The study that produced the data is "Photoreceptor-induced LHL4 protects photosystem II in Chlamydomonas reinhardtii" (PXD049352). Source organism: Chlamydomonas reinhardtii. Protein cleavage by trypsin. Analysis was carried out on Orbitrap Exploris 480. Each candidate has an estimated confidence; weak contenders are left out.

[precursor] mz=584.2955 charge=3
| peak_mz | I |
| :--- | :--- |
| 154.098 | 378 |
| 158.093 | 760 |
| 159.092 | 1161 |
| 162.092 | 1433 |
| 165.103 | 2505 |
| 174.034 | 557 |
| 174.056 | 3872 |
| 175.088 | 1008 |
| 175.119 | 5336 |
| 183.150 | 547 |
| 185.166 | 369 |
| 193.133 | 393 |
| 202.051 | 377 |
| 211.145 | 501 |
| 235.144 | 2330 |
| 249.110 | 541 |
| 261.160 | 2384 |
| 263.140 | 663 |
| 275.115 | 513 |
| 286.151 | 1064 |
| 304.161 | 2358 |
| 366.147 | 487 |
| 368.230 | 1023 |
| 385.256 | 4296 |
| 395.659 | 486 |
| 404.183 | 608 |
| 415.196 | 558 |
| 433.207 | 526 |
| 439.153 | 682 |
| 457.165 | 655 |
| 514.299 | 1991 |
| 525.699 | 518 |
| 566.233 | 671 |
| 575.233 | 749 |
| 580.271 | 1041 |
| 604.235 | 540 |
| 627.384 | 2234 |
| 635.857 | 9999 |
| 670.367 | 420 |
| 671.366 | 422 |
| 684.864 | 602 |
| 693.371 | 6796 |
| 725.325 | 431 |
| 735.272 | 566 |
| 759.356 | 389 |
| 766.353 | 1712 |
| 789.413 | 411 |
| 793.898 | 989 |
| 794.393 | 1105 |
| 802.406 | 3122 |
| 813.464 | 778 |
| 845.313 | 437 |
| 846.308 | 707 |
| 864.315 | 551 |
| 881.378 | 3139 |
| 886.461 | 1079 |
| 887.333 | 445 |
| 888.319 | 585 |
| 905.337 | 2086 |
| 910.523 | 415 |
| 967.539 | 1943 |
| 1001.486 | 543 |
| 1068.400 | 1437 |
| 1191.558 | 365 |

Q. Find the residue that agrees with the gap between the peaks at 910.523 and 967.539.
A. That is a gap of 57.016, so it matches glycine (G) (residue mass 57.021).

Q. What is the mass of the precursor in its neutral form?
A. 1749.865 Da = 3 × (m/z − 1.00728).

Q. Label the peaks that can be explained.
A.
158.093  y1-NH3
159.092  imm(W)
175.119  y1
183.150  PL-CO internal
193.133  y3^2
211.145  PL internal
366.147  b2
368.230  y3-NH3
385.256  y3
514.299  y4
627.384  y5
635.857  y10^2
684.864  y11-NH3^2
693.371  y11^2
793.898  y12-NH3^2
794.393  y12-NH3^2 iso1
802.406  y12^2
813.464  y6
910.523  y7
967.539  y8

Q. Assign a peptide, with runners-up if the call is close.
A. FW[+31.9898]DFRGPWLEPLR
Confidence: strong, 90%

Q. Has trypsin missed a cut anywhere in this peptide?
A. Uncut after R5; total 1.